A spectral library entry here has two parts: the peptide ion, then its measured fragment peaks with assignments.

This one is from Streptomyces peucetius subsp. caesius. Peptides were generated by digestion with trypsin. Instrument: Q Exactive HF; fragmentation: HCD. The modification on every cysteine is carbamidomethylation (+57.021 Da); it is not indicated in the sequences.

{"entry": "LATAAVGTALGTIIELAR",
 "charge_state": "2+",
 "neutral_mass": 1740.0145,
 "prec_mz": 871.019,
 "mass": [120.081, 134.962, 145.097, 157.134, 173.092, 175.119, 185.129, 197.129, 199.108, 211.144, 226.119, 242.150, 244.130, 246.156, 256.165, 268.166, 270.144, 286.176, 287.173, 297.156, 301.502, 311.209, 312.192, 313.189, 315.167, 315.205, 325.187, 339.203, 343.198, 357.213, 359.241, 382.246, 383.230, 386.243, 396.224, 400.258, 410.240, 411.259, 414.234, 428.250, 438.272, 456.285, 467.263, 482.300, 488.283, 509.310, 527.321, 566.331, 568.312, 596.342, 601.365, 667.382, 714.448, 738.415, 815.499, 985.605, 1056.643, 1157.690, 1196.700, 1214.712, 1295.771, 1313.781, 1384.818, 1455.867],
 "rel": [32, 35, 29, 42, 108, 91, 121, 29, 30, 29, 118, 67, 164, 35, 39, 161, 40, 93, 45, 45, 31, 32, 42, 32, 177, 32, 71, 166, 57, 81, 100, 34, 61, 31, 72, 71, 133, 49, 76, 138, 59, 37, 29, 35, 52, 85, 36, 37, 30, 30, 63, 35, 51, 48, 76, 321, 222, 228, 145, 1000, 57, 371, 171, 38],
 "label": ["", "", "int(AT-CO)", "a2+", "int(AT)", "y1+", "b2+", "", "", "", "int(ATA-H2O)", "int(AAV)", "int(ATA)", "y2+", "", "b3-H2O+", "", "b3+", "", "", "", "", "", "", "int(ATAA)", "", "", "b4-H2O+", "int(TAAV)", "b4+", "y3+", "", "", "", "", "a5+", "b5-H2O+", "", "", "b5+", "", "", "", "", "y4+", "b6-H2O+", "b6+", "b7-H2O+", "", "", "y5+", "b8-H2O+", "y6+", "b9-H2O+", "y7+", "y9+", "y10+", "y11+", "y12-H2O+", "y12+", "y13-H2O+", "y13+", "y14+", "y15+"]}
Est. probability: 0.99

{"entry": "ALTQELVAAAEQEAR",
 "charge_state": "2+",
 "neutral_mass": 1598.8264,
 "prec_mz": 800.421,
 "mass": [110.072, 119.082, 120.081, 129.066, 129.102, 136.076, 143.119, 157.133, 158.092, 171.113, 173.129, 175.119, 183.150, 185.129, 186.087, 195.077, 197.129, 201.087, 201.124, 212.103, 213.087, 215.139, 224.315, 226.119, 228.135, 230.114, 241.082, 243.134, 246.156, 258.109, 268.166, 272.161, 285.193, 288.203, 301.511, 325.187, 333.156, 353.182, 354.167, 359.156, 371.192, 389.184, 396.223, 453.236, 454.232, 472.239, 503.259, 525.272, 543.282, 632.299, 649.342, 703.335, 774.376, 845.410, 927.488, 944.480, 1057.562, 1099.570, 1159.618, 1186.616, 1196.616, 1296.679, 1297.664, 1314.650],
 "rel": [64, 85, 203, 55, 87, 179, 103, 236, 92, 101, 214, 259, 77, 246, 71, 80, 59, 55, 197, 84, 104, 139, 125, 198, 62, 332, 73, 66, 186, 121, 105, 165, 76, 81, 73, 62, 61, 64, 56, 220, 76, 67, 79, 58, 55, 115, 137, 73, 164, 126, 65, 340, 540, 1000, 56, 765, 434, 76, 67, 283, 66, 65, 150, 60],
 "label": ["", "", "", "", "", "", "int(VA-CO)", "a2+", "y1-NH3+", "int(VA)", "", "y1+", "", "b2+", "", "", "int(LT-H2O)", "int(AE)", "", "int(TQ-H2O)", "", "int(LT)", "", "", "", "int(TQ)", "", "int(EL)", "y2+", "int(QE)", "b3-H2O+", "", "", "", "", "", "", "int(QEL-H2O)", "", "int(TQE)", "int(QEL)", "", "b4-H2O+", "", "", "int(LTQE)", "y4+", "b5-H2O+", "b5+", "y5+", "", "y6+", "y7+", "y8+", "", "y9+", "y10+", "", "", "y11+", "", "", "", "y12+"]}
Est. probability: 0.99

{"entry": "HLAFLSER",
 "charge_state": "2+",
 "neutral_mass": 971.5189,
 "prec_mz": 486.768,
 "mass": [70.066, 72.081, 83.061, 84.045, 84.082, 86.097, 93.045, 102.055, 104.053, 110.072, 112.087, 120.081, 122.071, 129.102, 130.087, 136.076, 138.066, 143.118, 147.113, 157.134, 158.092, 159.077, 159.092, 166.061, 167.093, 170.060, 171.114, 171.149, 175.119, 178.135, 185.130, 191.118, 195.088, 197.129, 199.108, 201.123, 206.130, 207.113, 219.113, 223.156, 226.120, 234.125, 237.136, 251.150, 271.178, 301.521, 304.178, 327.674, 328.696, 332.196, 333.177, 374.168, 448.206, 468.295, 469.283, 504.280, 561.295, 599.296, 632.328, 651.346, 722.384, 730.339, 778.429, 835.468],
 "rel": [200, 331, 32, 45, 127, 344, 31, 55, 32, 1000, 35, 90, 42, 157, 65, 144, 106, 48, 100, 35, 72, 31, 40, 41, 80, 28, 32, 32, 356, 115, 29, 31, 54, 31, 29, 37, 39, 54, 32, 600, 30, 31, 47, 439, 42, 47, 120, 48, 49, 30, 74, 44, 56, 56, 78, 46, 40, 50, 61, 116, 514, 28, 31, 144],
 "label": ["", "", "", "imm E-H2O", "", "imm L/I", "", "imm E", "", "imm H", "imm R-NH3", "imm F", "", "", "", "", "", "", "", "int(LA-CO)", "y1-NH3+", "", "", "", "", "", "", "", "y1+", "", "int(LA)", "int(AF-CO)", "", "", "", "int(LS)", "", "", "int(AF)", "a2+", "", "", "", "b2+", "", "", "b3-H2O+", "", "", "int(LAF)", "", "y3-NH3+", "", "", "", "y4+", "", "", "", "y5+", "y6+", "", "", "y7+"]}
Est. probability: 0.99

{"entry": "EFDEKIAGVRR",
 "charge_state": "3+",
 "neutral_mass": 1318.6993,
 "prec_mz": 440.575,
 "mass": [102.055, 110.063, 110.072, 112.087, 120.081, 129.103, 136.075, 143.118, 155.118, 157.133, 158.093, 175.119, 183.112, 185.165, 186.091, 198.087, 200.139, 226.189, 226.211, 228.134, 231.113, 233.165, 240.134, 245.076, 249.124, 259.108, 262.669, 279.677, 288.202, 298.096, 301.506, 304.192, 333.085, 334.697, 336.219, 347.205, 348.536, 387.271, 388.724, 396.166, 397.559, 400.267, 434.571, 455.782, 460.288, 464.787, 470.286, 513.296, 513.790, 522.304, 524.332, 531.324, 541.185, 541.321, 558.344, 599.367, 619.265, 653.371, 654.265, 654.395, 663.361, 668.380, 669.400, 869.481],
 "rel": [138, 56, 1000, 54, 598, 501, 57, 59, 50, 53, 79, 528, 54, 50, 67, 66, 235, 62, 54, 110, 501, 74, 112, 50, 215, 96, 80, 120, 62, 51, 49, 172, 88, 93, 249, 65, 79, 70, 148, 53, 76, 275, 168, 118, 126, 262, 56, 63, 52, 337, 190, 321, 87, 111, 94, 70, 63, 230, 129, 88, 96, 125, 71, 55],
 "label": ["a1+", "", "", "imm R-NH3", "imm F", "", "", "", "", "", "y1-NH3+", "y1+", "", "", "", "", "", "", "", "int(AGV)", "", "", "", "", "a2+", "b2-H2O+", "", "y5++", "", "", "", "", "", "", "y6++", "", "y9+++", "", "", "", "y10+++", "y7++", "prec-H2O+++", "y8-H2O++", "", "y8++", "y4-NH3+", "y9-H2O++", "y9-NH3++", "y9++", "", "", "", "y5-NH3+", "y5+", "", "", "", "", "y6-NH3+", "", "", "", ""]}
Est. probability: 0.99

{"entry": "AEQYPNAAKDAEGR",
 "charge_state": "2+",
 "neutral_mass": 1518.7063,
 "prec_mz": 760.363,
 "mass": [114.275, 129.067, 129.102, 136.076, 147.113, 155.082, 158.093, 173.092, 175.119, 201.087, 212.103, 216.098, 218.114, 225.269, 225.293, 229.120, 230.113, 232.140, 240.098, 246.125, 247.107, 258.109, 264.135, 283.140, 287.135, 292.130, 301.150, 301.517, 303.203, 311.135, 312.165, 329.146, 329.185, 354.177, 386.202, 403.158, 431.262, 432.220, 449.166, 457.251, 466.237, 492.208, 497.237, 501.232, 506.247, 514.760, 532.311, 547.251, 596.293, 614.318, 651.316, 651.812, 660.321, 675.340, 742.398, 746.381, 817.422, 914.431, 931.463, 1010.505, 1011.481, 1012.501, 1028.513, 1191.580],
 "rel": [35, 25, 39, 41, 36, 29, 23, 134, 51, 259, 58, 29, 40, 22, 30, 27, 34, 155, 27, 32, 42, 51, 96, 60, 34, 37, 27, 22, 99, 26, 62, 413, 33, 34, 31, 24, 22, 232, 33, 44, 21, 67, 24, 33, 41, 276, 174, 86, 128, 31, 40, 94, 28, 81, 44, 120, 85, 33, 93, 28, 84, 34, 1000, 146],
 "label": ["", "", "", "imm Y", "", "", "y1-NH3+", "a2+", "y1+", "b2+", "int(PN)", "", "", "", "", "", "int(EQ-CO)", "y2+", "int(EQ-H2O)", "", "", "int(EQ)", "int(QY-CO)", "int(PNA)", "", "int(QY)", "a3+", "", "", "b3-H2O+", "", "b3+", "", "int(PNAA)", "int(AAKD)", "", "", "y4+", "", "", "y9++", "b4+", "", "", "y10-NH3++", "y10++", "", "y5+", "y11++", "", "y12-H2O++", "y12-NH3++", "y12++", "y6+", "", "y7+", "y8+", "y9-NH3+", "y9+", "y10-H2O+", "y10-NH3+", "", "y10+", "y11+"]}
Est. probability: 0.99

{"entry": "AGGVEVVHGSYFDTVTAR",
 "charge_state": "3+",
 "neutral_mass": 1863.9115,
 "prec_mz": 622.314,
 "mass": [129.066, 129.103, 136.076, 141.066, 143.118, 147.113, 157.097, 158.093, 159.091, 167.093, 171.149, 173.129, 175.119, 183.113, 186.088, 186.124, 195.089, 199.144, 199.182, 201.124, 214.119, 217.082, 218.151, 220.109, 224.574, 227.103, 229.118, 237.136, 240.135, 246.156, 257.161, 268.166, 285.157, 286.141, 330.177, 343.166, 347.204, 385.210, 442.228, 446.274, 547.321, 613.345, 618.298, 627.298, 662.348, 688.917, 726.366, 757.420, 786.412, 791.388, 809.415, 827.451, 844.456, 868.509, 869.500, 957.533, 972.471, 973.492, 1044.573, 1059.508, 1098.522, 1116.535, 1253.596, 1352.669],
 "rel": [330, 723, 373, 113, 144, 98, 131, 154, 82, 88, 353, 175, 802, 144, 423, 127, 224, 143, 102, 349, 126, 91, 83, 101, 157, 140, 299, 184, 117, 105, 454, 171, 99, 164, 123, 147, 381, 110, 135, 276, 844, 241, 127, 409, 510, 84, 105, 437, 90, 89, 291, 85, 225, 81, 126, 94, 165, 129, 388, 279, 117, 1000, 459, 144],
 "label": ["b2+", "int(GV-CO)", "imm Y", "", "", "", "int(GV)", "a3+", "", "int(HG-CO)", "", "int(TV-CO)", "y1+", "int(TV-H2O)", "b3+", "", "int(HG)", "", "", "int(TV)", "int(GGV)", "int(DT)", "", "", "", "", "int(VE)", "int(VH)", "", "y2+", "a4+", "", "b4+", "int(GVE)", "y3-NH3+", "", "y3+", "int(GVEV)", "", "y4+", "y5+", "", "y11-H2O++", "y11++", "y6+", "", "y13++", "", "", "", "y7+", "", "", "", "", "", "y8+", "", "", "y9+", "y10-H2O+", "y10+", "y11+", "y12+"]}
Est. probability: 0.99